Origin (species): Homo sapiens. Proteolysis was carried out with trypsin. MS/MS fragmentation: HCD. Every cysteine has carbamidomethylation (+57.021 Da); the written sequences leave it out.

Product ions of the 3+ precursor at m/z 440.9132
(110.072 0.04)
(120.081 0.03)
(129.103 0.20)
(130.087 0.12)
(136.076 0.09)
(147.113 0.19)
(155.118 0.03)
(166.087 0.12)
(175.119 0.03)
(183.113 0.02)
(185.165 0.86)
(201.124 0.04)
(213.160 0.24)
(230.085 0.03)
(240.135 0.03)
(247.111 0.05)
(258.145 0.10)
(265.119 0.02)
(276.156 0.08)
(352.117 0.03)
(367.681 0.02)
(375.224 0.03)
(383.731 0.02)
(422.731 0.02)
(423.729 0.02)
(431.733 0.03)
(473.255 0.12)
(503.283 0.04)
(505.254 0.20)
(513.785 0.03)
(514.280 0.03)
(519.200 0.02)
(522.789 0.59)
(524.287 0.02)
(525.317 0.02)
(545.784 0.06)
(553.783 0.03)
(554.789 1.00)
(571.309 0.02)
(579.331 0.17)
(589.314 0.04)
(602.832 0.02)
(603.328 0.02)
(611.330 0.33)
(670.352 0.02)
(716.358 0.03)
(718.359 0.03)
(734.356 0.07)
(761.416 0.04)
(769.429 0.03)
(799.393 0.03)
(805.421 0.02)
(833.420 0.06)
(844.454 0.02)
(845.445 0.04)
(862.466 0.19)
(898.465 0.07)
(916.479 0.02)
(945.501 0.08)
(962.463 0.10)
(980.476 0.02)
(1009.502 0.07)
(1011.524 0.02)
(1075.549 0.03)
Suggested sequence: VIVM(+15.99)TTREVEK, very high
Chemical formula: C56H101N15O19S; Error: +4.4 ppm; Matched intensity: 78%; Bonds covered: 8 of 10; Protein: Tyrosine-protein phosphatase non-receptor type 6 (PTPN6, P29350)
Fragment ions:
| m/z | ion |
|---|---|
| 129.10 | y(1)-H2O |
| 130.09 | y(1)-NH3 |
| 147.11 | y(1) |
| 185.17 | a(2) |
| 213.16 | b(2) |
| 247.11 | internal VM(+15.99) |
| 258.15 | y(2)-H2O |
| 276.16 | y(2) |
| 375.22 | y(3) |
| 422.73 | y(7)-H2O²⁺ |
| 431.73 | y(7)²⁺ |
| 473.26 | y(8)-CH4SO²⁺ |
| 505.25 | y(8)²⁺ |
| 514.28 | b(9)-H2O²⁺ |
| 522.79 | y(9)-CH4SO²⁺ |
| 545.78 | y(9)-H2O²⁺ |
| 554.79 | y(9)²⁺ |
| 579.33 | y(10)-CH4SO²⁺ |
| 611.33 | y(10)²⁺ |
| 761.42 | y(6) |
| 844.45 | y(7)-H2O |
| 845.45 | y(7)-NH3 |
| 862.47 | y(7) |
| 945.50 | y(8)-CH4SO |
| 1009.50 | y(8) |